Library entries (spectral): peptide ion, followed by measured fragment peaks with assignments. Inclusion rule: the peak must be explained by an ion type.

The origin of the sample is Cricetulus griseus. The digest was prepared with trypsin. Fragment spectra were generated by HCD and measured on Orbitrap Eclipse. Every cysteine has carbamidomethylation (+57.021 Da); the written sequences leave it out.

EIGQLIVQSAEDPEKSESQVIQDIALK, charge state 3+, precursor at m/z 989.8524
215.139(999) "a2"
225.121(285) "b2-H2O"
243.133(411) "b2"
260.197(171) "y2"
299.171(828) "int(IGQ)"
331.233(254) "y3"
355.197(167) "int(PEK)"
410.203(710) "b4-H2O"
412.253(189) "int(IGQL)"
428.210(531) "b4"
444.318(180) "y4"
513.301(161) "a5"
523.287(710) "b5-H2O"
541.297(447) "b5"
559.346(236) "y5"
636.365(256) "b6-H2O"
654.378(215) "b6"
687.398(210) "y6"
800.482(227) "y7"
842.958(348) "y15++"
843.462(669) "y15++ 13C"
991.502(353) "y18-H2O++"
1000.495(214) "y18++"
1044.022(349) "y19++"
1044.524(800) "y19++ 13C"
1099.547(446) "y20-NH3++"
1100.039(748) "y20-NH3++ 13C"
1108.054(474) "y20++"
1157.608(631) "y21++"
1214.135(424) "y22++"
1270.658(170) "y23++"
1330.730(195) "y12"
1684.917(360) "y15"
1685.916(481) "y15 13C"
Confidence: almost certain, 99%

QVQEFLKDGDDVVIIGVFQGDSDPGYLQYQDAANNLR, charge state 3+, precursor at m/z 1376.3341
402.246(177) "y3"
516.289(250) "y4"
587.320(235) "y5"
615.287(88) "b5-NH3"
638.289(113) "b11++"
658.364(269) "y6"
679.317(124) "b12-NH3++"
687.834(162) "b12++"
737.360(237) "b13++"
745.390(198) "b6"
773.389(270) "y7"
793.898(89) "b14++"
811.896(295) "y14++"
812.392(406) "y14++ 13C"
901.441(283) "y8"
1064.507(341) "y9"
1192.552(407) "y10"
1244.603(115) "b23-NH3++"
1258.577(130) "b11-NH3"
1305.655(314) "y11"
1357.621(105) "b12-NH3"
1374.645(112) "b12"
1456.690(137) "b13-NH3"
1457.700(149) "b13-NH3 13C"
1473.742(269) "b13"
1622.791(999) "y14"
1699.872(141) "b15"
1996.890(231) "y18"
1997.888(322) "y18 13C"
2124.966(124) "y19"
Confidence: almost certain, 99%

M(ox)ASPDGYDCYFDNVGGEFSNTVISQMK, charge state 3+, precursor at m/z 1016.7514
219.078(424) "b2"
244.092(145) "int(GGE)"
278.153(173) "y2"
306.111(99) "b3"
377.146(134) "int(FDN)"
426.164(148) "int(YFD)"
450.196(113) "int(FSNT)"
493.244(823) "y4"
548.199(245) "int(PDGYD)"
606.328(462) "y5"
705.392(245) "y6"
806.441(229) "y7"
920.484(359) "y8"
1007.511(543) "y9"
1154.600(412) "y10"
1176.390(105) "b10"
1283.620(147) "y11"
1340.648(218) "y12"
1379.679(114) "y13-H2O"
1397.671(999) "y13"
Confidence: almost certain, 99%

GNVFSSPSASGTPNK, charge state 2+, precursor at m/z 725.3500
155.045(156) "b2-NH3"
172.071(999) "b2"
199.107(75) "int(TP)"
212.104(53) "int(PN)"
219.147(89) "int(VF-CO)"
243.144(157) "a3"
247.144(62) "int(VF)"
254.112(36) "b3-NH3"
261.156(44) "y2"
271.139(650) "b3"
343.160(39) "int(SPSA)"
358.209(380) "y3"
390.215(58) "a4"
418.212(46) "b4"
429.721(45) "y9++"
459.254(72) "y4"
464.231(55) "y10-H2O++"
473.235(38) "y10++"
488.216(41) "b5-NH3"
516.279(79) "y5"
592.276(57) "b6"
603.306(116) "y6"
674.343(72) "y7"
761.385(59) "y8"
840.414(82) "y9-H2O"
858.428(862) "y9"
945.461(463) "y10"
1014.480(74) "y11-H2O"
1032.492(779) "y11"
1161.560(62) "y12-H2O"
1179.561(598) "y12"
Confidence: almost certain, 99%